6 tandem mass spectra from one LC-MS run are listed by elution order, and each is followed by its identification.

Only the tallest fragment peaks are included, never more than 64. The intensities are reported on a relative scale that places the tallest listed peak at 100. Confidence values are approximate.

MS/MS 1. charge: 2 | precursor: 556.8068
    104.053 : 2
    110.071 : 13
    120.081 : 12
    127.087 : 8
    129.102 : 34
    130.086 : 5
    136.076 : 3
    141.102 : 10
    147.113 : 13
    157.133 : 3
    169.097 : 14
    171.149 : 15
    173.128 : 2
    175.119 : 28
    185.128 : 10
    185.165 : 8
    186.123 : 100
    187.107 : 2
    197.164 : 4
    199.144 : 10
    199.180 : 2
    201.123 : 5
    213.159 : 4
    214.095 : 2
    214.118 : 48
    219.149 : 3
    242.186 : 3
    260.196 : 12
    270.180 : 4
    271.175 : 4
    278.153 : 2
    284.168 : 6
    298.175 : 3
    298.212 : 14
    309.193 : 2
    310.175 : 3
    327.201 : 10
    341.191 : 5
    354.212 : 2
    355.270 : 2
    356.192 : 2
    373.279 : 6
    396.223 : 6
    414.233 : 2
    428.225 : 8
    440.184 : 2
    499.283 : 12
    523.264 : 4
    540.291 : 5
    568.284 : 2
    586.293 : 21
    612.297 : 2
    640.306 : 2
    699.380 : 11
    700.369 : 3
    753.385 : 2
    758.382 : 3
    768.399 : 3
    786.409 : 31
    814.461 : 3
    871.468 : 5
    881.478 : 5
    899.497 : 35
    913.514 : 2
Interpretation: NVLSISASGHK
Estimated probability: 99%
Next best: n/a
Mass error: +0.4 ppm
Neutral mass: 1111.599 Da
What each peak is:
| m/z | ion |
|---|---|
| 110.071 | Imm-H |
| 129.102 | y1-H2O |
| 130.086 | y1-NH3 |
| 147.113 | y1 |
| 173.128 | internal LS-CO |
| 185.165 | internal VL-CO |
| 186.123 | a2 |
| 201.123 | internal LS |
| 213.159 | internal VL |
| 214.118 | b2 |
| 284.168 | y2 |
| 309.193 | b3-H2O |
| 310.175 | b3-NH3 |
| 327.201 | b3 |
| 341.191 | y3 |
| 396.223 | b4-H2O |
| 414.233 | b4 |
| 428.225 | y4 |
| 568.284 | y6-H2O |
| 586.293 | y6 |
| 699.380 | y7 |
| 768.399 | y8-H2O |
| 786.409 | y8 |
| 881.478 | y9-H2O |
| 899.497 | y9 |

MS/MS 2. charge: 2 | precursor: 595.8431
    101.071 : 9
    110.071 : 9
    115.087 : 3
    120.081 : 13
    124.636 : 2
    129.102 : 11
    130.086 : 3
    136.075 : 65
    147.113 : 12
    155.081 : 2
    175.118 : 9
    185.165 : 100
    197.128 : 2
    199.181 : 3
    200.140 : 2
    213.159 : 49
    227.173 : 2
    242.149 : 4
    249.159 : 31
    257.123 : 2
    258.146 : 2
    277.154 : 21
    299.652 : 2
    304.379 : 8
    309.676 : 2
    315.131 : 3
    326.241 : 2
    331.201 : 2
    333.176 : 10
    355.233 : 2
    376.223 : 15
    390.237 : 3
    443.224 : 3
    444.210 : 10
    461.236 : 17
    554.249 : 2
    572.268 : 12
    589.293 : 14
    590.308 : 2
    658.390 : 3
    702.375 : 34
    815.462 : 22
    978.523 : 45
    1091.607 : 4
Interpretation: VLYLLQQGEK
Estimated probability: 99%
Next best: n/a
Mass error: +0.8 ppm
Neutral mass: 1189.672 Da
What each peak is:
| m/z | ion |
|---|---|
| 101.071 | Imm-Q |
| 129.102 | y1-H2O |
| 130.086 | y1-NH3 |
| 136.075 | Imm-Y |
| 147.113 | y1 |
| 185.165 | a2 |
| 199.181 | internal LL-CO |
| 213.159 | b2 |
| 227.173 | internal LL |
| 242.149 | internal LQ |
| 249.159 | internal LY-CO |
| 257.123 | internal QQ |
| 258.146 | y2-H2O |
| 277.154 | internal LY |
| 315.131 | internal QGE |
| 333.176 | y3 |
| 355.233 | internal LLQ |
| 376.223 | b3 |
| 390.237 | internal LYL |
| 443.224 | y4-H2O |
| 444.210 | y4-NH3 |
| 461.236 | y4 |
| 572.268 | y5-NH3 |
| 589.293 | y5 |
| 702.375 | y6 |
| 815.462 | y7 |
| 978.523 | y8 |
| 1091.607 | y9 |

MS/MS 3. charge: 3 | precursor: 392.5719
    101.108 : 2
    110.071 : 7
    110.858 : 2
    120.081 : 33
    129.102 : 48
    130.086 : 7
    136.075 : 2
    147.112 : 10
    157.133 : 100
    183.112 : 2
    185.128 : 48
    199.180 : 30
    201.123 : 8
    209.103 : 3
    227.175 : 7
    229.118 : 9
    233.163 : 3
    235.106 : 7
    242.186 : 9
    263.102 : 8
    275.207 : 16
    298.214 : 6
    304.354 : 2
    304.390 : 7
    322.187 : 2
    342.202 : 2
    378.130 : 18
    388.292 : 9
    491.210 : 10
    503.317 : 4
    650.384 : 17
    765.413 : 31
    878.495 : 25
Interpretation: IALLDFDLKK
Estimated probability: 99%
Next best: n/a
Mass error: -1.9 ppm
Neutral mass: 1174.694 Da
What each peak is:
| m/z | ion |
|---|---|
| 101.108 | Imm-K |
| 120.081 | Imm-F |
| 129.102 | y1-H2O |
| 130.086 | y1-NH3 |
| 147.112 | y1 |
| 157.133 | a2 |
| 185.128 | b2 |
| 199.180 | internal LL-CO |
| 201.123 | internal LD-CO |
| 227.175 | internal LL |
| 229.118 | internal LD |
| 235.106 | internal DF-CO |
| 242.186 | internal LK |
| 263.102 | internal DF |
| 275.207 | y2 |
| 298.214 | b3 |
| 342.202 | internal LLD |
| 378.130 | internal DFD |
| 388.292 | y3 |
| 491.210 | internal LDFD |
| 503.317 | y4 |
| 650.384 | y5 |
| 765.413 | y6 |
| 878.495 | y7 |

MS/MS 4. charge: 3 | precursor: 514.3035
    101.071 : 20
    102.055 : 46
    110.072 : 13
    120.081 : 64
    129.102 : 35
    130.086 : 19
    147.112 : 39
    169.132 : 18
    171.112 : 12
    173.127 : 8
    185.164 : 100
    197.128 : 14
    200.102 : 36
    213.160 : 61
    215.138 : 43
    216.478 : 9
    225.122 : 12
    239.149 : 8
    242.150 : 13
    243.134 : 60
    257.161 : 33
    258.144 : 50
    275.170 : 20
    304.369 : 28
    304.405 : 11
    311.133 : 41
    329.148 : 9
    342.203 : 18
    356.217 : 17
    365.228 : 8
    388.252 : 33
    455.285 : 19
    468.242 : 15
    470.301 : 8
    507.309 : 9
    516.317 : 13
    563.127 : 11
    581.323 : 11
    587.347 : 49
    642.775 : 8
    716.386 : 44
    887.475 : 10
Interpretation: VIELLSGLEAQIQK
Estimated probability: 99%
Next best: n/a
Mass error: +0.9 ppm
Neutral mass: 1539.889 Da
What each peak is:
| m/z | ion |
|---|---|
| 101.071 | Imm-Q |
| 102.055 | Imm-E |
| 129.102 | y1-H2O |
| 130.086 | y1-NH3 |
| 147.112 | y1 |
| 171.112 | internal GL |
| 185.164 | a2 |
| 200.102 | internal AQ |
| 213.160 | b2 |
| 215.138 | internal IE-CO |
| 225.122 | internal IE-H2O |
| 242.150 | internal QI |
| 243.134 | internal IE |
| 257.161 | y2-H2O |
| 258.144 | y2-NH3 |
| 275.170 | y2 |
| 342.203 | b3 |
| 356.217 | internal IEL |
| 388.252 | y3 |
| 455.285 | b4 |
| 516.317 | y4 |
| 587.347 | y5 |
| 716.386 | y6 |

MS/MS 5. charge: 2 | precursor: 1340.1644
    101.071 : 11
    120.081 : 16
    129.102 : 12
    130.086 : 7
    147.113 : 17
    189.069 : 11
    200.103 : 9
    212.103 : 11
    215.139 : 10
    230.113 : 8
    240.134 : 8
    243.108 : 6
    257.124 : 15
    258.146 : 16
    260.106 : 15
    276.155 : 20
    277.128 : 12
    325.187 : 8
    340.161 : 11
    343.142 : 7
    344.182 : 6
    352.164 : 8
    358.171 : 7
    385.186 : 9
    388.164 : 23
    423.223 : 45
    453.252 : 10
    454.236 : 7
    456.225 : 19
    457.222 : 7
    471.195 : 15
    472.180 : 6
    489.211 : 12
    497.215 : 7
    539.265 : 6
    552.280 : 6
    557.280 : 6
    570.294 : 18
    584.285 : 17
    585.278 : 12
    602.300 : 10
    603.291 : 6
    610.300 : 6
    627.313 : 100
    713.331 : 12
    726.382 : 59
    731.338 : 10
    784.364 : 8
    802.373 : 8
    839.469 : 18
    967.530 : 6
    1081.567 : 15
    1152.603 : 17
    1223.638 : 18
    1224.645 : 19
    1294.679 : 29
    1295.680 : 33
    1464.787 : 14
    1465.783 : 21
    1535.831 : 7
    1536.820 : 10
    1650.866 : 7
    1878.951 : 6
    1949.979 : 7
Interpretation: MGAQTIEANNNAGIAAANQIVGFFEK
Estimated probability: 99%
Next best: n/a
Mass error: +0.7 ppm
Neutral mass: 2678.314 Da
What each peak is:
| m/z | ion |
|---|---|
| 101.071 | Imm-Q |
| 120.081 | Imm-F |
| 129.102 | y1-H2O |
| 130.086 | y1-NH3 |
| 147.113 | y1 |
| 189.069 | b2 |
| 200.103 | internal AQ |
| 212.103 | internal QT-H2O |
| 215.139 | internal TI |
| 230.113 | internal QT |
| 243.108 | internal NQ |
| 257.124 | internal GAQ |
| 258.146 | y2-H2O |
| 260.106 | b3 |
| 276.155 | y2 |
| 344.182 | internal TIE |
| 352.164 | internal GFF |
| 358.171 | internal GAQT |
| 388.164 | b4 |
| 423.223 | y3 |
| 489.211 | b5 |
| 552.280 | y4-H2O |
| 570.294 | y4 |
| 584.285 | b6-H2O |
| 602.300 | b6 |
| 627.313 | y5 |
| 713.331 | b7-H2O |
| 726.382 | y6 |
| 731.338 | b7 |
| 784.364 | b8-H2O |
| 802.373 | b8 |
| 839.469 | y7 |
| 967.530 | y8 |
| 1081.567 | y9 |
| 1152.603 | y10 |
| 1223.638 | y11 |
| 1224.645 | y11 M+1 |
| 1294.679 | y12 |
| 1295.680 | y12 M+1 |
| 1464.787 | y14 |
| 1465.783 | y14 M+1 |
| 1535.831 | y15 |

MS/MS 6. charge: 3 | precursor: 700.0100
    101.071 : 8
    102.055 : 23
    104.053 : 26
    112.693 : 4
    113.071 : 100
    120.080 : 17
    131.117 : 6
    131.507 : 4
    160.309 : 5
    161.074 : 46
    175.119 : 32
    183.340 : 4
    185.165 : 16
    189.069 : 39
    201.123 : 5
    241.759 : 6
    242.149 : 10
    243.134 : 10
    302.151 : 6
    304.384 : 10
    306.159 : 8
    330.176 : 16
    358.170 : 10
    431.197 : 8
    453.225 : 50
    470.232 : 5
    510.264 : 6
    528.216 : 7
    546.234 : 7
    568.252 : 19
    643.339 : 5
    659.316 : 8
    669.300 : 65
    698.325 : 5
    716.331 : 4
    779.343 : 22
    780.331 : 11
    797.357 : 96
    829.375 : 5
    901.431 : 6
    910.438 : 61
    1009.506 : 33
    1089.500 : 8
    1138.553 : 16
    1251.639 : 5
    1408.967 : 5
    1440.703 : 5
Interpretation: GMSGGGVIGMLEVIQTDFMR
Estimated probability: 99%
Next best: n/a
Mass error: +1.2 ppm
Neutral mass: 2097.008 Da
What each peak is:
| m/z | ion |
|---|---|
| 101.071 | Imm-Q |
| 102.055 | Imm-E |
| 104.053 | Imm-M |
| 120.080 | Imm-F |
| 161.074 | a2 |
| 175.119 | y1 |
| 189.069 | b2 |
| 242.149 | internal IQ |
| 243.134 | internal LE |
| 302.151 | internal IGM |
| 306.159 | y2 |
| 431.197 | internal GMLE |
| 453.225 | y3 |
| 528.216 | b7-H2O |
| 546.234 | b7 |
| 568.252 | y4 |
| 659.316 | b8 |
| 669.300 | y5 |
| 698.325 | b9-H2O |
| 716.331 | b9 |
| 779.343 | y6-H2O |
| 780.331 | y6-NH3 |
| 797.357 | y6 |
| 829.375 | b10-H2O |
| 910.438 | y7 |
| 1009.506 | y8 |
| 1089.500 | b12 |
| 1138.553 | y9 |
| 1251.639 | y10 |

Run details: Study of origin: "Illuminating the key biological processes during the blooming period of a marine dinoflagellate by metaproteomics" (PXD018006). The specimen is from Prorocentrum donghaiense. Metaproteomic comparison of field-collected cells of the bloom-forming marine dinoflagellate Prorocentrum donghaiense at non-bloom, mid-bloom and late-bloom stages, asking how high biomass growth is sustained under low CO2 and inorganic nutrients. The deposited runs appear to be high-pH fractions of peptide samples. Conditions of this sample: material: cells (field phytoplankton); setting: coastal sea, dinoflagellate bloom area; extract: tryptic peptides, high-pH reversed-phase fraction. Protease used: trypsin. The peptide ions were fragmented by HCD; the mass spectrometer was Q Exactive HF.